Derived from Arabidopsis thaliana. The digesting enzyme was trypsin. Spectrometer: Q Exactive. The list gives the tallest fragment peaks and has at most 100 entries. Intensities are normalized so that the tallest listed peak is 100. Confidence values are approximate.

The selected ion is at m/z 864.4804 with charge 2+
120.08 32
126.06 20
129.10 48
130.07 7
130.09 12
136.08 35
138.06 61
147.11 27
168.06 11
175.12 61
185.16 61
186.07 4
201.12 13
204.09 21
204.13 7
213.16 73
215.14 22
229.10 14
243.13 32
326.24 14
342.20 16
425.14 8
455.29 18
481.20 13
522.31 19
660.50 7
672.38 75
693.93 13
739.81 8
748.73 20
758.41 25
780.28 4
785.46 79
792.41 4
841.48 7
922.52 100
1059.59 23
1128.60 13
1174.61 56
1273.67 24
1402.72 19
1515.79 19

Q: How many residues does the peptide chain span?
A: 15 residues long.

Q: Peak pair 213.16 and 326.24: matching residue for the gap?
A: The residue mass of leucine or isoleucine (L/I) is 113.08, which matches the gap of 113.08.

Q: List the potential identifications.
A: LVLEVS(fo)HHLGQNVVR, high

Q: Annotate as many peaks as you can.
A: {"175.12": "y1", "672.38": "y6", "785.46": "y7", "922.52": "y8", "1174.61": "y10", "1273.67": "y11", "1402.72": "y12", "1515.79": "y13", "758.41": "y13²⁺", "213.16": "b2", "326.24": "b3", "455.29": "b4", "185.16": "a2", "215.14": "internal LE-CO", "243.13": "internal LE", "342.20": "internal VLE", "481.20": "internal EVS(fo)H"}

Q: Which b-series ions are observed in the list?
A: b2, b3 and b4.

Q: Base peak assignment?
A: That peak, m/z 922.52, is y8: the last 8 residues (HLGQNVVR), charge 1+.

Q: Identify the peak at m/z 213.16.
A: m/z 213.16 is assigned as b2, that is, the first 2 residues (LV), charge 1+.

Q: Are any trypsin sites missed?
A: None were missed.